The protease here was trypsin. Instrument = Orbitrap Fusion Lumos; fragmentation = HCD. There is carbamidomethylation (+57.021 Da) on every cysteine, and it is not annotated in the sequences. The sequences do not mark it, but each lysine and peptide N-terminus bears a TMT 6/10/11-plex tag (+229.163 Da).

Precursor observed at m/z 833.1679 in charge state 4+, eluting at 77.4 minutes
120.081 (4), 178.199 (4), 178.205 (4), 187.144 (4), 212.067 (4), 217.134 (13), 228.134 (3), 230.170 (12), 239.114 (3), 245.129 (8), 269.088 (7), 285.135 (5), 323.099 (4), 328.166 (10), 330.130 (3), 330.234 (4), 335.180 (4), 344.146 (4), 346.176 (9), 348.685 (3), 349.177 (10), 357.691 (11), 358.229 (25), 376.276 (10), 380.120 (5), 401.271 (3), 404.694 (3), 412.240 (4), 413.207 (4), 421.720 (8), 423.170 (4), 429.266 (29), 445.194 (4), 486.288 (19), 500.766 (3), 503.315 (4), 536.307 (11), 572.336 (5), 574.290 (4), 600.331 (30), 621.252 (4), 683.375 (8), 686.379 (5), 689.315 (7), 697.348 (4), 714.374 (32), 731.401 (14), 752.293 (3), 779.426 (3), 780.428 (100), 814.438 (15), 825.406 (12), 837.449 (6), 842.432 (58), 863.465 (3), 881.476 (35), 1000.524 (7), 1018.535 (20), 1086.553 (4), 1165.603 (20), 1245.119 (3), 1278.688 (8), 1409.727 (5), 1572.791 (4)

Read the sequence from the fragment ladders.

At charge 4+, a precursor m/z of 833.1679 gives a neutral mass of 3328.642 Da.

y series from the C-terminal end, starting value H2O + H+ (19.018):
y1 376.276: +357.258 = K(+229.16)
y2 536.307: +160.031 = C(+57.02)
y3 683.375: +147.068 = F
y4 780.428: +97.053 = P
y5 881.476: +101.048 = T
y6 1018.535: +137.059 = H
y7 1165.603: +147.068 = F
y8 1278.688: +113.085 = L/I
y9 1409.727: +131.039 = M
y10 1572.791: +163.064 = Y
Gap between the last y ion and the whole peptide (MH+): 1756.86 = a gap, not read here

b ladder from the N-terminus, baseline proton = 1.007:
b1 358.229: +357.222 = Q with the terminal +229.16
b2 429.266: +71.037 = A
b3 486.288: +57.022 = G
b4 600.331: +114.043 = N
b5 714.374: +114.043 = N
b6 842.432: +128.058 = Q
b8 1086.553: +244.121 = tentatively F + P, or L/I + M, order unknown

From b 1086.553, y 1572.791 and the neutral mass: 671.31 = a gap, not read here

So far the sequence reads QAGNNQ<244.121><671.31>YMLFHTPFCK, with masses in place of the unread parts. Each L may be isoleucine.

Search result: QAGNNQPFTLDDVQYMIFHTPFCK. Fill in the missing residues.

Gap 244.121 -> PF (244.121)
Gap 671.31 -> TLDDVQ (671.313)
Calculated mass 3328.641 Da; observed 3328.642 Da.

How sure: confident
Peak assignments:
| m/z | ion |
|---|---|
| 120.081 | imm(F) |
| 217.134 | int. PF-28 |
| 228.134 | int. VQ |
| 230.170 | cleaved tag |
| 239.114 | int. HT |
| 245.129 | int. PF |
| 285.135 | int. FH |
| 328.166 | int. PFT-18 |
| 330.130 | int. DDV |
| 330.234 | a1 |
| 344.146 | int. LDD |
| 346.176 | int. PFT |
| 358.229 | b1 |
| 376.276 | y1 |
| 401.271 | a2 |
| 412.240 | b2-17 |
| 423.170 | int. QYM |
| 429.266 | b2 |
| 445.194 | int. TLDD |
| 486.288 | b3 |
| 500.766 | y6-18^2 |
| 536.307 | y2 |
| 572.336 | a4 |
| 574.290 | int. PFTLD |
| 600.331 | b4 |
| 683.375 | y3 |
| 686.379 | a5 |
| 689.315 | int. PFTLDD |
| 697.348 | b5-17 |
| 714.374 | b5 |
| 780.428 | y4 |
| 814.438 | a6 |
| 825.406 | b6-17 |
| 842.432 | b6 |
| 863.465 | y5-18 |
| 881.476 | y5 |
| 1000.524 | y6-18 |
| 1018.535 | y6 |
| 1086.553 | b8 |
| 1165.603 | y7 |
| 1278.688 | y8 |
| 1409.727 | y9 |
| 1572.791 | y10 |